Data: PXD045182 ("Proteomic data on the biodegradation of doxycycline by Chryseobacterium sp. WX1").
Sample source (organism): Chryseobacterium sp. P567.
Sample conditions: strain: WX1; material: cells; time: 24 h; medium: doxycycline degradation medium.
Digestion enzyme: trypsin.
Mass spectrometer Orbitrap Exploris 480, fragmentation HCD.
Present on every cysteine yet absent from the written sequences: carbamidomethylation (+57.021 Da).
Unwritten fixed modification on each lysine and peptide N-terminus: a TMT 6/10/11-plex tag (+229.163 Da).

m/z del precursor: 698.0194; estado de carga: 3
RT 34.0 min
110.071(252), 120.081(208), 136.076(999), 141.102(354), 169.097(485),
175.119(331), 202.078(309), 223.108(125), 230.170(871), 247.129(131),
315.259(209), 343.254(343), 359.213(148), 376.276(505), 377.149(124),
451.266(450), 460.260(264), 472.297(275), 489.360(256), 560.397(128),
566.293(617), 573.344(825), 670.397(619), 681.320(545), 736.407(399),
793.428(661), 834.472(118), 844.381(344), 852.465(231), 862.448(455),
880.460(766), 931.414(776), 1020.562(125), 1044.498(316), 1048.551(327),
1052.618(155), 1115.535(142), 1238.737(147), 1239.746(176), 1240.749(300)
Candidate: ETLYGSPAISYN(+0.98)DYLR [0.50]; ETIYGSPAISYN(+0.98)DYLR [0.50]
These differ only by I and L, which have the same mass.
Neutral mass: 2091.036 Da
Labelled peaks for the first candidate: 175.119 y1, 451.266 y3, 566.293 y4, 681.320 y5, 844.381 y6, 931.414 y7, 1044.498 y8, 1115.535 y9, 359.213 b1, 460.260 b2, 573.344 b3, 736.407 b4, 793.428 b5, 880.460 b6, 1048.551 b8, 862.448 b6-H2O, 852.465 a6, 1020.562 a8, 141.102 internal-PA-CO, 169.097 internal-PA, 136.076 imm. Y, 230.170 intact tag